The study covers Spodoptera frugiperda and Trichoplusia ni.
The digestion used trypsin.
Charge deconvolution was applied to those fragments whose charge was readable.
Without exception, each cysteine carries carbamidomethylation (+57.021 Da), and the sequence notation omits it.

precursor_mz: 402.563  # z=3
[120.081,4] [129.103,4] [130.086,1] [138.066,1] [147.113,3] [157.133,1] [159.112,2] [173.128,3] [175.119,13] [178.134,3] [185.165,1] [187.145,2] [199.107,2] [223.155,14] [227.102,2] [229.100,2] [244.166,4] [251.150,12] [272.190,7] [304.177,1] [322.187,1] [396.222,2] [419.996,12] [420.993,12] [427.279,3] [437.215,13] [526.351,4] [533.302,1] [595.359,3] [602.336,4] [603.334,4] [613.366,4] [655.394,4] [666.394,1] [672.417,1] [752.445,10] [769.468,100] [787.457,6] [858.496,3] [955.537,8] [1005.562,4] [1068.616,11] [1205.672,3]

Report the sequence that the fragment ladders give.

Precursor at m/z 402.563 and 3+, hence neutral mass 1204.667 Da.

y series, C-terminal residue first, counted from water plus a proton (19.018):
y1 175.119: +156.101 = R
y 672.417: +497.298 = a gap, not read here
y 769.468: +97.051 = P
y 955.537: +186.069 = a gap (could be W, or A + D, or E + G, in either order)
y 1068.616: +113.079 = L/I
Whole peptide (MH+) minus the last y ion: 137.06 = H

b series read N-terminus first; origin at a proton (1.007):
b2 251.150: +250.143 = a gap (could be H + L/I, in either order)
b3 322.187: +71.037 = A
b4 437.215: +115.028 = D

Combined: HLADP{497.298}R. These steps give only the mass of each gap. Any L could be I.

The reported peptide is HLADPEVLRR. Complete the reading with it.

497.298 Da is EVLR, whose residues add up to 497.296.
Its calculated mass is 1204.668 Da, and the precursor gives 1204.667.

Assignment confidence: 99%
Labelled peaks: 175.119 -> y1, 199.107 -> internal PE-28, 223.155 -> a2, 227.102 -> internal PE, 251.150 -> b2, 272.190 -> y4^2, 304.177 -> b3-18, 322.187 -> b3, 427.279 -> y3-17, 437.215 -> b4, 526.351 -> y4-17, 595.359 -> internal PEVLR, 655.394 -> y5-17, 672.417 -> y5, 752.445 -> y6-17, 769.468 -> y6, 955.537 -> y8, 1068.616 -> y9, 1205.672 -> precursor